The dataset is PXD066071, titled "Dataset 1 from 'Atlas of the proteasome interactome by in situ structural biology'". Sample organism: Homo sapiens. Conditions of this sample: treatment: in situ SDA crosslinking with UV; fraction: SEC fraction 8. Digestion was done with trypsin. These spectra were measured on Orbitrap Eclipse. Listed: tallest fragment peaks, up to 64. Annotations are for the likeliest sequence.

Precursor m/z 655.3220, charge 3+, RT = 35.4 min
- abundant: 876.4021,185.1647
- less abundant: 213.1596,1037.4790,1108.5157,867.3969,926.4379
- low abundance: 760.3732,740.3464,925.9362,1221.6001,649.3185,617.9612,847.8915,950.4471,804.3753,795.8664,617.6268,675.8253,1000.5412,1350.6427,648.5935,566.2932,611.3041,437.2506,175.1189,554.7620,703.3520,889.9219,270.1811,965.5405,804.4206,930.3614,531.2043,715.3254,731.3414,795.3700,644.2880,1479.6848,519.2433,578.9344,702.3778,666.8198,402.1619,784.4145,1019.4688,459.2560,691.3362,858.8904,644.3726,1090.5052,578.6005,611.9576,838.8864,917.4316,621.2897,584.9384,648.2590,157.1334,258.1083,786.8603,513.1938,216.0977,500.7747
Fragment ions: 175.1189: y1 | 437.2506: y3 | 566.2932: y4 | 703.3520: y5 | 760.3732: y6 | 950.4471: y7 | 1037.4790: y8 | 519.2433: y8++ | 1108.5157: y9 | 554.7620: y9++ | 1221.6001: y10 | 611.3041: y10++ | 1350.6427: y11 | 675.8253: y11++ | 1479.6848: y12 | 740.3464: y12++ | 804.3753: y13++ | 847.8915: y14++ | 876.4021: y15++ | 925.9362: y16++ | 617.6268: y16+++ | 213.1596: b2 | 270.1811: b3 | 1019.4688: y8-H2O | 1090.5052: y9-H2O | 666.8198: y11-H2O++ | 731.3414: y12-H2O++ | 795.3700: y13-H2O++ | 795.8664: y13-NH3++ | 838.8864: y14-H2O++ | 867.3969: y15-H2O++ | 917.4316: y16-NH3++ | 185.1647: a2 | 649.3185: prec-H2O+++ | 216.0977: internal SQ | 258.1083: internal QE | 402.1619: internal GSQE | 617.9612: y16+++ iso1 | 926.4379: y16++ iso1
Best hit: LVGSQEELASW[+3.9949]GHEYVR, probability 0.90
Modified residues: oxidation to kynurenine on W11; Calculated mass: 1962.9436 Da; Precursor mass error: +0.3 ppm; Share of listed intensity explained: 86%; Protein: 26S proteasome non-ATPase regulatory subunit 2 (PSMD2, Q13200); Residues: 144-160; Protein's organism: Homo sapiens; Measured neutral mass: 1962.944 Da; Residues whose order the peaks leave open: Y15-V16